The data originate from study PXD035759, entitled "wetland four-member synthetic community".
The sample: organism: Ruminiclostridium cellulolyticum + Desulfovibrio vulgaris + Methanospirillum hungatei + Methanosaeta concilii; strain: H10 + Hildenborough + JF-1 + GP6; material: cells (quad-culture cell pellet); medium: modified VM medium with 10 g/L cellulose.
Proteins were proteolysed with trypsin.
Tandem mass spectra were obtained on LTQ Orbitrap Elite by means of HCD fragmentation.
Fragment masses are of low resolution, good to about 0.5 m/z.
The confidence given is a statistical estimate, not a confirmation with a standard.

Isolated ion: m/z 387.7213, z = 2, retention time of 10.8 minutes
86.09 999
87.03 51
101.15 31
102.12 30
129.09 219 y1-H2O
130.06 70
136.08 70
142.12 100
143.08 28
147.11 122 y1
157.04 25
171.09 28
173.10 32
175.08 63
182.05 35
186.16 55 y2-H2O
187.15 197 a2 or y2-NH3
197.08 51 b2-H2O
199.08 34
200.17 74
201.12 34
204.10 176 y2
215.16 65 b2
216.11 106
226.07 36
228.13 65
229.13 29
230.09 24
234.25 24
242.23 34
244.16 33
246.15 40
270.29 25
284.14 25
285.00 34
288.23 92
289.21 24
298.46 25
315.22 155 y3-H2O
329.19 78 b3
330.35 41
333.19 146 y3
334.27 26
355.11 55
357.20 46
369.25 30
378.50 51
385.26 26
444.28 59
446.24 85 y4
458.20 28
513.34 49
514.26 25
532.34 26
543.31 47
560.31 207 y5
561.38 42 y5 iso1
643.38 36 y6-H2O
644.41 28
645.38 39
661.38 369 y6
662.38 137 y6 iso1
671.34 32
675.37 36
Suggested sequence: ITNLEGK (confidence 0.99)
PTMs: none
Chemical formula: C33H59N9O12
Theoretical neutral mass: 773.4283 Da
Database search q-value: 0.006
Protein match: Malic protein NAD-binding (Ccel_0138, B8I4H2)
Neutral mass: 773.428 Da
Order not fixed by the main ion series: none